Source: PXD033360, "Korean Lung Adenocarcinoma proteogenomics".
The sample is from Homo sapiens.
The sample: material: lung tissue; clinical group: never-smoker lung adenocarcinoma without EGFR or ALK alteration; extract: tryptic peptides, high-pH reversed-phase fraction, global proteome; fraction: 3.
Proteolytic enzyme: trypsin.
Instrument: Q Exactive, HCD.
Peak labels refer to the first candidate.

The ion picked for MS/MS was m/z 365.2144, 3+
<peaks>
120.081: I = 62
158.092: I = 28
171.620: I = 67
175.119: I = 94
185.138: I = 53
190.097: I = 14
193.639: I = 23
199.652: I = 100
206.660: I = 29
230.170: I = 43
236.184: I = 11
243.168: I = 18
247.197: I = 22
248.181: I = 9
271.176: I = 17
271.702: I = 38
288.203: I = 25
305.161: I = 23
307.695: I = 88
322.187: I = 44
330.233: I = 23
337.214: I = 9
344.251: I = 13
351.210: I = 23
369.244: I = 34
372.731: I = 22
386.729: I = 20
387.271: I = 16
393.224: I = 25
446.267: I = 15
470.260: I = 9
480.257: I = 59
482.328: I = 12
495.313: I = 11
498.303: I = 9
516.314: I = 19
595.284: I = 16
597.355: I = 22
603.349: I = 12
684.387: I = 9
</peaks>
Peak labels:
mz,ion
175.119,y1
322.187,y2
393.224,y3
480.257,y4
595.284,y5
193.639,b1 2+
307.695,b3 2+
351.210,b4 2+
386.729,b5 2+
158.092,y1-NH3
305.161,y2-NH3
482.328,b2-NH3
597.355,b3-NH3
684.387,b4-NH3
120.081,Imm-F
230.170,tag ion
Suggested sequence: [TMT6plex]-RLDSAFR - 99%
Formula: C45[13C]4H81N14[15N]O13 | Precursor error: -2.7 ppm | Explained intensity: 50% | Backbone bonds with an ion: 6 of 6 | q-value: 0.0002 | Organism: Homo sapiens | Precursor neutral mass: 1092.621 Da | Residues whose order the peaks leave open: none